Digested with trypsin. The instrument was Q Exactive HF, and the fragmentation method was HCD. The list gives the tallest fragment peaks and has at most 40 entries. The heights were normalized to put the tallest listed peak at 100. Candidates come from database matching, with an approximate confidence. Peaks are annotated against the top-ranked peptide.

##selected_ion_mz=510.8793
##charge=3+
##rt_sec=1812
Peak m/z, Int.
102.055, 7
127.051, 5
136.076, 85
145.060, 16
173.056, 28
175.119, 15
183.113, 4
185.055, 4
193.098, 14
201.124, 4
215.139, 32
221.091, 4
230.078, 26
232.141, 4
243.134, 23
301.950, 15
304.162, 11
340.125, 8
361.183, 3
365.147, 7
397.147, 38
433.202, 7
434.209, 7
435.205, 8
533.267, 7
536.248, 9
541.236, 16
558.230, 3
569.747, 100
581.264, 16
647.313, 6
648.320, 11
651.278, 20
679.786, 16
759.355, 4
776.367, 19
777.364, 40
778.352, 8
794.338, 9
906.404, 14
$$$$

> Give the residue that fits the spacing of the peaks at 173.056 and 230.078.
Subtraction gives 57.022, which matches the residue mass of glycine (G) (57.021).

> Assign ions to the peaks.
immonium E = 102.055; immonium Y = 136.076; a2 = 145.060; b2 = 173.056; y1 = 175.119; internal GY-CO = 193.098; internal GY = 221.091; b3 = 230.078; y2 = 304.162; y3 = 361.183; y10 2+ = 541.236; y11 2+ = 569.747; y5 = 581.264; y12 2+ = 651.278; y13 2+ = 679.786

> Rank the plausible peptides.
DGGYGGGRDDGYGER
Conf.: 99%
Close rivals: none